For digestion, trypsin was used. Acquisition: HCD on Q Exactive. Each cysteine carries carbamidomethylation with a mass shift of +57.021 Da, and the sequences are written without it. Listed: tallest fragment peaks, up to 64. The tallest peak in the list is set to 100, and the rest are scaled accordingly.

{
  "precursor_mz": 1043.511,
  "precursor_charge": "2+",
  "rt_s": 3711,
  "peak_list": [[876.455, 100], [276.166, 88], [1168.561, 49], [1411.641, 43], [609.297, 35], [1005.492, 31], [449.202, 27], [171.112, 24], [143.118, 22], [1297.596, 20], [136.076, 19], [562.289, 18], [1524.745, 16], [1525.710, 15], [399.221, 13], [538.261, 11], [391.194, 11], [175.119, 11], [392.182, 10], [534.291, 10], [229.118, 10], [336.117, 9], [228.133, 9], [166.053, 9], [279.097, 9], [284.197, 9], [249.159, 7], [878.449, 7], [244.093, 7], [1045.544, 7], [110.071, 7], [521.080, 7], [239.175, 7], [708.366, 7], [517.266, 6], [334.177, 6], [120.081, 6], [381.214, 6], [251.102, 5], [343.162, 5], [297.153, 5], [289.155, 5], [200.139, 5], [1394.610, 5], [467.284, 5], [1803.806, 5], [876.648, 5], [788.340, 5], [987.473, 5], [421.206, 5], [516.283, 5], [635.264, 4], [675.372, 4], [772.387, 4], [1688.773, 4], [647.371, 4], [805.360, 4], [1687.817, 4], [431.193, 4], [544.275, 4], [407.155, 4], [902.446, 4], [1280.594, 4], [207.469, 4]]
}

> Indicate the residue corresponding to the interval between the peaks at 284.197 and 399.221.
Gap of 115.024 observed, consistent with residue mass 115.027 for aspartate (D).

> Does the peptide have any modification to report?
Negative.

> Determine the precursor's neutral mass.
2085.007 Da = 2 × (m/z − 1.00728).

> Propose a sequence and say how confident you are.
GIIDYLNEYEPAVAFDTR, probability 99%

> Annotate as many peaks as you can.
ion	m/z
y_1+ +R	175.119
y_2+ +T	276.166
y_3+ +D	391.194
y_4+ +F	538.261
y_5+ +A	609.297
y_6+ +V	708.366
y_8+ +PA	876.455
y_9+ +E	1005.492
y_10+ +Y	1168.561
y_11+ +E	1297.596
y_12+ +N	1411.641
y_13+ +L	1524.745
b_2+ +GI	171.112
b_3+ +I	284.197
b_4+ +D	399.221
b_5+ +Y	562.289
b_6+ +L	675.372
y_12-NH3+	1394.610
b_4-H2O+	381.214
b_5-H2O+	544.275
b_7-NH3+	772.387
a_2+	143.118
a_5+	534.291
a_6+	647.371
int. LN-CO	200.139
int. LN	228.133
int. ID	229.118
int. NE	244.093
int. DY-CO	251.102
int. DY	279.097
int. IDY	392.182
int. NEY	407.155
imm. F	120.081
imm. Y	136.076

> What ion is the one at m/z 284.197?
Ion b_3+ is the peak at m/z 284.197: the first 3 residues (GII), charge 1+.